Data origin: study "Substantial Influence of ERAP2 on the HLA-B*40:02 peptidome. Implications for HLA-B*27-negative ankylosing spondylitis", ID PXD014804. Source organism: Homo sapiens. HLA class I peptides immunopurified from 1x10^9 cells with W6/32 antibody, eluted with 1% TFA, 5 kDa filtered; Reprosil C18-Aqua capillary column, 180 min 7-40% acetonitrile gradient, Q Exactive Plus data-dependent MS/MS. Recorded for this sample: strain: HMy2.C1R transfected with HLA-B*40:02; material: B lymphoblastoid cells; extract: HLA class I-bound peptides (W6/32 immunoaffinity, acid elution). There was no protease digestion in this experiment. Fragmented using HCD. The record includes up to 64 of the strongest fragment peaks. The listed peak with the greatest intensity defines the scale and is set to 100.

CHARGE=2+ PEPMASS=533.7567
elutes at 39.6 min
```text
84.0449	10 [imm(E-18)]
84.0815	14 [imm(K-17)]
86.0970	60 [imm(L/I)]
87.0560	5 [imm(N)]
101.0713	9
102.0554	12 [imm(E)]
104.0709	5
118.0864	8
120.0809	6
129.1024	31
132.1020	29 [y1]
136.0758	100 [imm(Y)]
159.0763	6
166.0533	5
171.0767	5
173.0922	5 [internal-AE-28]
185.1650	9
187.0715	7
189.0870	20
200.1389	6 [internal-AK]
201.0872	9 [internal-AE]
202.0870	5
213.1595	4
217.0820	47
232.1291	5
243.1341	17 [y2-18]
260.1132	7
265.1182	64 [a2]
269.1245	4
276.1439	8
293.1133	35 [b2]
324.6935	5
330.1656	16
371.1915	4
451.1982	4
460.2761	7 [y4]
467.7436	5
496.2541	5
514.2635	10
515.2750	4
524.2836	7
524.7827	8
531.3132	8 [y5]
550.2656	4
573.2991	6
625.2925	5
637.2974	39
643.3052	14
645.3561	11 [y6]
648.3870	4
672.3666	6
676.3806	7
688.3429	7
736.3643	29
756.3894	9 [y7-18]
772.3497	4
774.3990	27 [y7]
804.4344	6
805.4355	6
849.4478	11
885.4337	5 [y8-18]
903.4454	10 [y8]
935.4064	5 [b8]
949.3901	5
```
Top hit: YEENAKAEL - 99%
Modifications: none; Elemental formula: C46H71N11O18; Precursor mass error: +0.9 ppm; Cleavages seen: 6 of 8; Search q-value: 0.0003; Protein match: BBSome complex member BBS2 (BBS2, Q9BXC9); Taxon: Homo sapiens